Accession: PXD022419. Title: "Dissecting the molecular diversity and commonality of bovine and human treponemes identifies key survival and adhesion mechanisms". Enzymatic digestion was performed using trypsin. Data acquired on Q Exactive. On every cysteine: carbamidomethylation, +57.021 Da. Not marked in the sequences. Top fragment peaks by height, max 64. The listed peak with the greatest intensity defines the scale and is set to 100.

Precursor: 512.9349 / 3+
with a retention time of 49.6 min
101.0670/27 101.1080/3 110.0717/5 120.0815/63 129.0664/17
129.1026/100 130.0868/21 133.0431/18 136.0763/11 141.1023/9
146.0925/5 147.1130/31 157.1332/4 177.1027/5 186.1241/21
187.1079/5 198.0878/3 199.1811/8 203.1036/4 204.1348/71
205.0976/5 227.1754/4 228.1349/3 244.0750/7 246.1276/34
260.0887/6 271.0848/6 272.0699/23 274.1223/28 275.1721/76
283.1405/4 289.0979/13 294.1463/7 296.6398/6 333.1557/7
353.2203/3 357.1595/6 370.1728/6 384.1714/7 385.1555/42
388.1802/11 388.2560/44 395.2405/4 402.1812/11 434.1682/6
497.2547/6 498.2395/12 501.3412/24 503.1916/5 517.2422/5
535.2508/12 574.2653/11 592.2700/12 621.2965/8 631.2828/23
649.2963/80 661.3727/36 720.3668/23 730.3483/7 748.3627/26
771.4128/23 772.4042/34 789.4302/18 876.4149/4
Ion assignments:
101.11 → a1
120.08 → imm F
129.07 → int AG
129.10 → y1-H2O
130.09 → y1-NH3
133.04 → imm C(cam)
147.11 → y1
177.10 → int GF-CO
186.12 → y2-H2O
187.11 → y2-NH3
199.18 → int LL-CO
204.13 → y2
205.10 → int GF
227.18 → int LL
228.13 → int VQ
246.13 → int CL-CO
260.09 → int SDG
274.12 → int CL
275.17 → y3
289.10 → int QC
296.64 → b6²⁺
370.17 → b4-H2O
388.18 → b4
388.26 → y4
402.18 → int QCL
501.34 → y5
517.24 → b5-H2O
535.25 → b5
574.27 → b6-H2O
592.27 → b6
621.30 → a7
631.28 → b7-H2O
649.30 → b7
661.37 → y6
720.37 → a8
730.35 → b8-H2O
748.36 → b8
772.40 → y7-NH3
789.43 → y7
876.41 → b9
Proposed peptide: KSDGFGGVQCLLAGK
Conf.: almost certain
Precursor error: +4.1 ppm | Intensity explained: 80% | Bonds covered: 11 of 14 | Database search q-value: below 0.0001 | Order taken from the database: K1-G4